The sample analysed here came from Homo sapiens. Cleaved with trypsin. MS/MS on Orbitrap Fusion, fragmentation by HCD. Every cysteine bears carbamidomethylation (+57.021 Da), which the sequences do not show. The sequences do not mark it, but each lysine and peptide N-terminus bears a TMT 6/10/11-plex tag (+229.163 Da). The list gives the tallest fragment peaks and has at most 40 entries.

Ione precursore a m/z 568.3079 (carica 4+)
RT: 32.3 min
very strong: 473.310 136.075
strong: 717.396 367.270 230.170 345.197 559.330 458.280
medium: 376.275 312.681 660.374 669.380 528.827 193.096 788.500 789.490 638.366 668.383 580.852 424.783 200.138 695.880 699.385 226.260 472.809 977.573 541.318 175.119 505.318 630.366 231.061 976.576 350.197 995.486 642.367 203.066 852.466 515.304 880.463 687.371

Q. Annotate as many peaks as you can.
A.
| m/z | ion |
|---|---|
| 376.275 | y1 |
| 367.270 | y2++ |
| 424.783 | y3++ |
| 473.310 | y4++ |
| 580.852 | y6++ |
| 638.366 | y7++ |
| 695.880 | y8++ |
| 345.197 | b1 |
| 458.280 | b2 |
| 559.330 | b3 |
| 660.374 | b4 |
| 717.396 | b5 |
| 880.463 | b6 |
| 995.486 | b7 |
| 528.827 | y5-NH3++ |
| 687.371 | y8-NH3++ |
| 541.318 | b3-H2O |
| 642.367 | b4-H2O |
| 699.385 | b5-H2O |
| 852.466 | a6 |
| 203.066 | internal DS |
| 231.061 | internal DD |
| 136.075 | imm(Y) |
| 230.170 | whole tag |

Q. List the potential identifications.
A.
* DLTTGYDDSQPDKK | 99%